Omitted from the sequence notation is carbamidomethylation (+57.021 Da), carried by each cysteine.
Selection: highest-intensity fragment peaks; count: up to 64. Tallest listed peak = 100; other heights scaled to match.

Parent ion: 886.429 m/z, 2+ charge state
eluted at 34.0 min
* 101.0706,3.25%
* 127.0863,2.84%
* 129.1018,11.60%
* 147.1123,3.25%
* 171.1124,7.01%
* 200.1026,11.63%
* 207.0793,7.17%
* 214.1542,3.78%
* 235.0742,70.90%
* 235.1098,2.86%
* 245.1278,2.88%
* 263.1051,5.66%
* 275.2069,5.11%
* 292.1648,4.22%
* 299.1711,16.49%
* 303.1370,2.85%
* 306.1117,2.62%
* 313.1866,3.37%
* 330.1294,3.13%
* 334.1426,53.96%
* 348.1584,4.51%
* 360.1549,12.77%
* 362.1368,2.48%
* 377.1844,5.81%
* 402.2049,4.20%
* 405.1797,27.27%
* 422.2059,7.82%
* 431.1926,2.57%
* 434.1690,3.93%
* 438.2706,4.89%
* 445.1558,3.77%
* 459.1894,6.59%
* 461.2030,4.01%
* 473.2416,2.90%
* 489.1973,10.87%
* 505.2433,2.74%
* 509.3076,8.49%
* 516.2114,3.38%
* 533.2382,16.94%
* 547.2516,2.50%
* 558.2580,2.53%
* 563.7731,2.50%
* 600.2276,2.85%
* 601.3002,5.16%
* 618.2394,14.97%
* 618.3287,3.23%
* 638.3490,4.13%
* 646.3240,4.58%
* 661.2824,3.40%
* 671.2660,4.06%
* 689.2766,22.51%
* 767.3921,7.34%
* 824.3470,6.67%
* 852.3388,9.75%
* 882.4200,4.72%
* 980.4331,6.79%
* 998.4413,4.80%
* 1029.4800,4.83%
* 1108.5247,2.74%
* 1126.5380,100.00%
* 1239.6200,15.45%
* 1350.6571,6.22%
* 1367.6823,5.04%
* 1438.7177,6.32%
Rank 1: AM[+31.9898]VAQIPFDEEAYKK - 0.90
Calculated mass: 1770.8498 Da
Cleavages seen: 13 of 14
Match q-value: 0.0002
Observed mass: 1770.843 Da
Identified fragments: 1126.5380 is y9, 235.0742 is b2, 334.1426 is b3, 405.1797 is b4, 689.2766 is int PFDEEA, 533.2382 is b5, 299.1711 is int VAQ, 1239.6200 is y10, 618.2394 is int PFDEE, 360.1549 is int PFD, 200.1026 is int AQ, 129.1018 is y1-H2O, 489.1973 is int PFDE, 509.3076 is y4, 767.3921 is y6, 207.0793 is a2, 171.1124 is int VA, 1438.7177 is y12, 1350.6571 is y11-NH3, 377.1844 is a4, 263.1051 is int M[+31.9898]V, 275.2069 is y2, 1367.6823 is y11, 438.2706 is y3, 1029.4800 is y8, 882.4200 is y7, 646.3240 is b6, 292.1648 is int YK, 638.3490 is y5, 445.1558 is int DEEA, 516.2114 is b5-NH3, 313.1866 is int AQI, 101.0706 is immonium Q, 147.1123 is y1, 618.3287 is a6, 330.1294 is int EEA, 473.2416 is int IPFD, 245.1278 is int PF, 235.1098 is int M[+31.9898]V-CO, 1108.5247 is y9-H2O, 505.2433 is a5, 563.7731 is y9^2

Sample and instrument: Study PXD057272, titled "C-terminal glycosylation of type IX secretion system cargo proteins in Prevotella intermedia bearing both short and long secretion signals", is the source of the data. Sample source (organism): Prevotella intermedia ATCC 25611 = DSM 20706. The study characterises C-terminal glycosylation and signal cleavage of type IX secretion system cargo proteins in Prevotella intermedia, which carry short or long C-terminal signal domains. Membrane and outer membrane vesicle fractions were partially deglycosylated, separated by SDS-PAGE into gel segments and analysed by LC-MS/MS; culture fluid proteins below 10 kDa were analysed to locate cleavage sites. Sample conditions: strain: ATCC 25611; medium: brain-heart infusion and tryptic soy broth with hemin, vitamin K and cysteine; time: 24 h growth. The protease used was trypsin. Instrument of acquisition: Orbitrap Fusion Lumos.